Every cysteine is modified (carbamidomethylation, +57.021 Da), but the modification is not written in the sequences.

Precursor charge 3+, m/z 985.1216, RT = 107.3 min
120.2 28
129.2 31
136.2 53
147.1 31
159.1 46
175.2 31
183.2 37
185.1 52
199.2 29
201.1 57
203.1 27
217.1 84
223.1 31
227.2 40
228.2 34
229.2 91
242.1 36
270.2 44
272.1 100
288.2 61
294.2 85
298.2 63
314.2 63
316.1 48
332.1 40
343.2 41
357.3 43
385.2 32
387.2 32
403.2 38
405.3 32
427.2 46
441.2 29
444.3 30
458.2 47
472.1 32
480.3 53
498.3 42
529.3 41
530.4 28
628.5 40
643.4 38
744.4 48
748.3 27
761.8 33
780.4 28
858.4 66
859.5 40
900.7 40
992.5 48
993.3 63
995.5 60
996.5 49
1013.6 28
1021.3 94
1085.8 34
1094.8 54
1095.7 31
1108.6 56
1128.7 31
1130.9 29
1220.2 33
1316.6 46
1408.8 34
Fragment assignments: y17^2+ = 1021.3; b2 = 229.2; y2 = 294.2; y7 = 858.4; b3-18 = 298.2; a3 = 288.2; y8 = 995.5; a2 = 201.1; y9 = 1108.6; y18^2+ = 1094.8; imm(Y) = 136.2; y4 = 480.3; y8 iso1 = 996.5; y6 = 744.4; y16^2+ = 992.5; b3 = 316.1; b4-18 = 427.2; imm(W) = 159.1; b5-18 or y8^2+ = 498.3; y7 iso1 = 859.5; y14^2+ = 900.7; y5 = 643.4; y11 = 1408.8; y12^2+ = 761.8; y1-18 = 129.2; y1 = 147.1; imm(F) = 120.2; b7-18 = 748.3; y3-18^2+ = 203.1
First choice: LDSEASYFGPSFMINWLHNTYGEFK, confident
PTMs: none; Calculated mass: 2952.3429 Da; Mass error: +0.0 ppm; Matched intensity: 51%; Backbone bonds with an ion: 16 of 24; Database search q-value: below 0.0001; Protein match: 3-ketosteroid-9-alpha-monooxygenase, oxygenase component (kshA, A0R4R3); Position in protein: 224-248; Protein's organism: Mycolicibacterium smegmatis; Measured neutral mass: 2952.343 Da; Order not fixed by the main ion series: L1-D2, E4-Y7, P10-S11, F12-M13, N15-W16, G22-E23

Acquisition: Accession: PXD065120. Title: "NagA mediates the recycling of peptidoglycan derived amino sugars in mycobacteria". Sample: Mycolicibacterium smegmatis. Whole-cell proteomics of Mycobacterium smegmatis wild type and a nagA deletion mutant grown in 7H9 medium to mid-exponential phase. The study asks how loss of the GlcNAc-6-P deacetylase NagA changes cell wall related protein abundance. The sample: material: whole cells; medium: Middlebrook 7H9; time: mid-exponential phase (OD600 0.8); genotype: wild type. For digestion, trypsin was used. Tandem mass spectra were obtained on Orbitrap Fusion. MS2 resolution: low (0.5 m/z tolerance).